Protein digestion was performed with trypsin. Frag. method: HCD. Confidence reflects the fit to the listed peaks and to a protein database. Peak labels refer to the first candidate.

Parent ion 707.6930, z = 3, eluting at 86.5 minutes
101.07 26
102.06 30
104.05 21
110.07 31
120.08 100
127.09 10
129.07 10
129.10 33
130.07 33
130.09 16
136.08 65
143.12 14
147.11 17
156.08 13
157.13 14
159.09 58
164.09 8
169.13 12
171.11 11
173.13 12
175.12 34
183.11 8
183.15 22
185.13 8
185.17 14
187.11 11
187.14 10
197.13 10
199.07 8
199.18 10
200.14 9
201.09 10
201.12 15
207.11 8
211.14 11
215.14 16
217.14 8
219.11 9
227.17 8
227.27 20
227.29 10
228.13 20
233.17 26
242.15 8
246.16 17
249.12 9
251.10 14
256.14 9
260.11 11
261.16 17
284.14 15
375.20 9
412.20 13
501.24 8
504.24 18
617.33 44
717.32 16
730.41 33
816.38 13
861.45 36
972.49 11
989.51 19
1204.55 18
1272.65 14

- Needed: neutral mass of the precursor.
  (m/z − 1.00728) × 3 = 2120.057 Da.

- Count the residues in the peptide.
  Residue count: 17.

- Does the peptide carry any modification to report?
  No.

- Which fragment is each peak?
  175.12,y(1) +R
246.16,y(2) +A
375.20,y(3) +E
504.24,y(4) +E
617.33,y(5) +I
730.41,y(6) +L
861.45,y(7) +M
989.51,y(8) +Q
1272.65,y(10) +PW
261.16,b(2) +LF
972.49,y(8)-NH3
233.17,a(2)
412.20,internal PWQ
101.07,immonium Q
102.06,immonium E
104.05,immonium M
120.08,immonium F
159.09,immonium W

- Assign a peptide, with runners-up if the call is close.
  LFWTAETPWQMLIEEAR
Probability correct: 90%
Competing matches: n/a